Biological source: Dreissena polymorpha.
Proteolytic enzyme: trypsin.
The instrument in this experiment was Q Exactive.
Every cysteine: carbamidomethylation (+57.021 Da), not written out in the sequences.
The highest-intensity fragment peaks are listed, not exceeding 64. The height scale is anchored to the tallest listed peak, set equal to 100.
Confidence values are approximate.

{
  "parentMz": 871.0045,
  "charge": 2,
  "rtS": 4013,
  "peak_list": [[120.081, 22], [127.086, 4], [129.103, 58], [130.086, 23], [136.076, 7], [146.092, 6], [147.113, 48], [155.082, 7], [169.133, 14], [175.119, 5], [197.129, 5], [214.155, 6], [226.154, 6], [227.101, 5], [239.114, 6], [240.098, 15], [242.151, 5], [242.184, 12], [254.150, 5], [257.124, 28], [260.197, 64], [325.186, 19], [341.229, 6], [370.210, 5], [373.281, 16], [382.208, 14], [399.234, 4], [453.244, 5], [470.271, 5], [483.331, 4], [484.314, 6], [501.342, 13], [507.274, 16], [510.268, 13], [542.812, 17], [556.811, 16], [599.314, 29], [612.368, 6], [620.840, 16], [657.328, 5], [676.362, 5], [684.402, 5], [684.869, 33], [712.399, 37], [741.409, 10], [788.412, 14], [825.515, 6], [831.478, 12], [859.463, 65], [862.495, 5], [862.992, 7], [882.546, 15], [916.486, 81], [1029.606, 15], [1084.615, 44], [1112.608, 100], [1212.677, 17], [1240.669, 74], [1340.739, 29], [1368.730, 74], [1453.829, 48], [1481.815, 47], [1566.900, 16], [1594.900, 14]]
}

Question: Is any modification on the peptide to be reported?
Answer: The answer is no.

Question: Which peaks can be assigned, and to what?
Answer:
- 147.113: y1
- 260.197: y2
- 373.281: y3
- 501.342: y4
- 825.515: y7
- 882.546: y8
- 1029.606: y9
- 341.229: b3
- 470.271: b4
- 599.314: b5
- 712.399: b6
- 859.463: b7
- 916.486: b8
- 507.274: b9++
- 1112.608: b10
- 556.811: b10++
- 1240.669: b11
- 620.840: b11++
- 1368.730: b12
- 684.869: b12++
- 1481.815: b13
- 741.409: b13++
- 1594.900: b14
- 129.103: y1-H2O
- 130.086: y1-NH3
- 242.184: y2-H2O
- 483.331: y4-H2O
- 484.314: y4-NH3
- 612.368: y5-NH3
- 453.244: b4-NH3
- 676.362: b12-NH3++
- 684.402: a6
- 1084.615: a10
- 1212.677: a11
- 1340.739: a12
- 1566.900: a14
- 862.495: prec-NH3++
- 127.086: GP-CO internal
- 155.082: GP internal
- 169.133: PV-CO internal
- 197.129: PV internal
- 214.155: QI-CO internal
- 242.151: QI internal
- 254.150: GPV internal
- 257.124: QQ internal
- 325.186: PVQ internal
- 370.210: QQI internal
- 382.208: GPVQ internal
- 120.081: imm F
- 862.992: prec-NH3++ isotope

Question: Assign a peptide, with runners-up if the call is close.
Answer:
- IAREEIFGPVQQIIK	confident

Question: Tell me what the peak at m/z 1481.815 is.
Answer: m/z 1481.815 is assigned as b13, that is, the first 13 residues (IAREEIFGPVQQI), charge 1+.